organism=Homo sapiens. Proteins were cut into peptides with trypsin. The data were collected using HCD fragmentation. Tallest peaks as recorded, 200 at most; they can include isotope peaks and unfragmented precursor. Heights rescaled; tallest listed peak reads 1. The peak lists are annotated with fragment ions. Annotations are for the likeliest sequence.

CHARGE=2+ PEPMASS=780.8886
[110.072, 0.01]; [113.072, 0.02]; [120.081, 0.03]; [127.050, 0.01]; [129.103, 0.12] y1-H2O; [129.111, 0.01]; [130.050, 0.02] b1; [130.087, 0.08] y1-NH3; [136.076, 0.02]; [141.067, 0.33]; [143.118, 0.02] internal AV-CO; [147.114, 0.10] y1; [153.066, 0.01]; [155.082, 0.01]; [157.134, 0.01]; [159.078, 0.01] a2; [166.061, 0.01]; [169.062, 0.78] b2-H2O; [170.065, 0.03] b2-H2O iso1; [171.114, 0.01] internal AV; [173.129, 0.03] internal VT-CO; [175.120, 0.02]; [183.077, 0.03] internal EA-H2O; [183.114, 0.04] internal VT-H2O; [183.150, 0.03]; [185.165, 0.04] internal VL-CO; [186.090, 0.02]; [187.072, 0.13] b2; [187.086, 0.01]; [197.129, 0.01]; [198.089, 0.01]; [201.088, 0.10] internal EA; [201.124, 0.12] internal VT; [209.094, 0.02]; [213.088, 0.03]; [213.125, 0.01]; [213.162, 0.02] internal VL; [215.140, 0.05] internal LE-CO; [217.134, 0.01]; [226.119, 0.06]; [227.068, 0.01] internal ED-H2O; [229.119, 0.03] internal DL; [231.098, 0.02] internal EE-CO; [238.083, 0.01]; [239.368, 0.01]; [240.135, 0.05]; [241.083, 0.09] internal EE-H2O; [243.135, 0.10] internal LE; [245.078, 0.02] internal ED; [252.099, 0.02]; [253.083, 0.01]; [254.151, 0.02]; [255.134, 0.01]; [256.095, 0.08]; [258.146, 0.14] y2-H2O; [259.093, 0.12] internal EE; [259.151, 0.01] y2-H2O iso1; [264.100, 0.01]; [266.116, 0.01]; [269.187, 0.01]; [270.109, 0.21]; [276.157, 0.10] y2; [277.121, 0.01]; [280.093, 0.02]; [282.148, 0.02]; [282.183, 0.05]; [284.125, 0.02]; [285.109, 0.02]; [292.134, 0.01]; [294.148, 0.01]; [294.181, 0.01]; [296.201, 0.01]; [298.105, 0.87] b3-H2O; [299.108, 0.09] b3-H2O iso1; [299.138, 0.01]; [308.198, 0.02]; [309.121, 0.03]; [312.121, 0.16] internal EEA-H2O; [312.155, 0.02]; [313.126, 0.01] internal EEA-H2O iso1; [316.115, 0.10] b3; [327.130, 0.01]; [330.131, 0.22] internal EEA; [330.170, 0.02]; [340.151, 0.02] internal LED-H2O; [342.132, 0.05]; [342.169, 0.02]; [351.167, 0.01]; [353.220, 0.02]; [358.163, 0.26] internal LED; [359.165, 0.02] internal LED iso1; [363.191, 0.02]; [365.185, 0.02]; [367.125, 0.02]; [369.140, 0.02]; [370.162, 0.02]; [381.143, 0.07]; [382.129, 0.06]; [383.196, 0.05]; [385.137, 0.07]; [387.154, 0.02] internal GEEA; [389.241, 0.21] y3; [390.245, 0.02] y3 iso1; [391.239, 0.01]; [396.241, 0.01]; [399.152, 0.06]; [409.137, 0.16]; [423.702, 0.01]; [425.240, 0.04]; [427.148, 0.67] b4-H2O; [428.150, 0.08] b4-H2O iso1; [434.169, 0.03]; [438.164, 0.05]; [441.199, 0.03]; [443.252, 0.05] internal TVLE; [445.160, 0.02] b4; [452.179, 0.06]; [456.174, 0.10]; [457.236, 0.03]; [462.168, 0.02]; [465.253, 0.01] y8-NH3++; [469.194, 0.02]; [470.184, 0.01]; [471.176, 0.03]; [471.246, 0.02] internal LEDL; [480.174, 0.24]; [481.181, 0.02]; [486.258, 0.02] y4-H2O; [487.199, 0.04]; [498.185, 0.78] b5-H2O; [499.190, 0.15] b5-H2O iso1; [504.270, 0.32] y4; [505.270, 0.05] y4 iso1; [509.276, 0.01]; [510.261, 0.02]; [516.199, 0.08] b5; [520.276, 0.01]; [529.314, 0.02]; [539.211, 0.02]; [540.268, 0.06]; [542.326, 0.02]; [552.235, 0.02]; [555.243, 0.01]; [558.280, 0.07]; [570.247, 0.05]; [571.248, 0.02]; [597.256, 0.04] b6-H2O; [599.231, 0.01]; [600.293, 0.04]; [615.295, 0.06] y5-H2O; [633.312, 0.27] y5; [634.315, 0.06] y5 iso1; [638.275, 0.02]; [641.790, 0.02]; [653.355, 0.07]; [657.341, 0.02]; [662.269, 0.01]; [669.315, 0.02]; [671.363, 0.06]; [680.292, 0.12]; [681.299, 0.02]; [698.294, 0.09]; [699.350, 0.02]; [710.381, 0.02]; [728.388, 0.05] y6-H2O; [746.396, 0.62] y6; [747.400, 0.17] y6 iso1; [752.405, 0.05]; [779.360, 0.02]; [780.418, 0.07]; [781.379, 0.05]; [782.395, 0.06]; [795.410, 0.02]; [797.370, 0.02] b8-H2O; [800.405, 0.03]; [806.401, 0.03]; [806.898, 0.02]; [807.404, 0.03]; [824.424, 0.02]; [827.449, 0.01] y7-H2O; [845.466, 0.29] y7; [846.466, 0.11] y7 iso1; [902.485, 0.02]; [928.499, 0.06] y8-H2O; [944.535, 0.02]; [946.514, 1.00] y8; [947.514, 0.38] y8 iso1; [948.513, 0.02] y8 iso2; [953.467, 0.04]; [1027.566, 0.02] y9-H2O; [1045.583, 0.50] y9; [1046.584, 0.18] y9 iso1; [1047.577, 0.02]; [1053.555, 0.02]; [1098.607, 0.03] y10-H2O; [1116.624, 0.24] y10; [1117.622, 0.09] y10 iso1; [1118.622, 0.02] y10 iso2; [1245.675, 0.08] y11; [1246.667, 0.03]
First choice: [+42.0106]-SGEEAVTVLEDLEK
How sure: near certain
Modifications: acetylation on the N-terminus | Calculated mass: 1559.7566 Da | Explained intensity: 72% | Protein's organism: Homo sapiens | Order taken from the database: none